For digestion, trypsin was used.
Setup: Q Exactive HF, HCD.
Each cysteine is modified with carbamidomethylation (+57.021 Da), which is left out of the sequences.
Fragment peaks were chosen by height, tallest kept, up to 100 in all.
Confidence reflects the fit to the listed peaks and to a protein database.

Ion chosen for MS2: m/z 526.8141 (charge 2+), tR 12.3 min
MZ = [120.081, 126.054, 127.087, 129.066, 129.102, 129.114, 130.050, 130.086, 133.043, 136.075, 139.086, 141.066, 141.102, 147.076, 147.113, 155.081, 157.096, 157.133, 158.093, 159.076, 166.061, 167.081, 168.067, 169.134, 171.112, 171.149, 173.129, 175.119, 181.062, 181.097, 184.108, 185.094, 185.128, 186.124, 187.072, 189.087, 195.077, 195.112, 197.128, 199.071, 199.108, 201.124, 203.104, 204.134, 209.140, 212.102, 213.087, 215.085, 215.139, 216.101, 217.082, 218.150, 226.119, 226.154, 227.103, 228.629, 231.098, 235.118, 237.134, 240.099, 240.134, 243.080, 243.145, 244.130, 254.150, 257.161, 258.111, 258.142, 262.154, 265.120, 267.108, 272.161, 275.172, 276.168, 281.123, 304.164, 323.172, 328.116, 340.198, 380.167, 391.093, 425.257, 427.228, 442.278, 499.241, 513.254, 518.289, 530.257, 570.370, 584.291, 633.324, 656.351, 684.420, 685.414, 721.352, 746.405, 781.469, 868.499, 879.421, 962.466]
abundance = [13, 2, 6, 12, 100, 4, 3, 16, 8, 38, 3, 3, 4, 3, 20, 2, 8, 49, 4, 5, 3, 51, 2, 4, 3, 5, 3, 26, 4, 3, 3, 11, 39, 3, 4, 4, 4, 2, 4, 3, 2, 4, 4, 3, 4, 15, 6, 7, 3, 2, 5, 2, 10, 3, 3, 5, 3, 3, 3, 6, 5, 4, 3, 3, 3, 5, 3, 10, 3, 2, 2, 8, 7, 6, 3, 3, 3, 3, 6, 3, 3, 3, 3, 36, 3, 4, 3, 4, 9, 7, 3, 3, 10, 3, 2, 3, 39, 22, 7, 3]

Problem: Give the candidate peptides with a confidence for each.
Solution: ALSPNKPVAR
Confidence: 0.99

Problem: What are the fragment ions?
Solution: imm. R = 129.114, a2 = 157.133, y1-NH3 = 158.093, y1 = 175.119, b2 = 185.128, b3-H2O = 254.150, b3 = 272.161, int PNK = 340.198, int SPNK = 427.228, y4 = 442.278, y5 = 570.370, y6 = 684.420, y7 = 781.469, y8 = 868.499

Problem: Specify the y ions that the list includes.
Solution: y1, y4, y5, y6, y7 and y8.

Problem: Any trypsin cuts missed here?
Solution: Count: 0.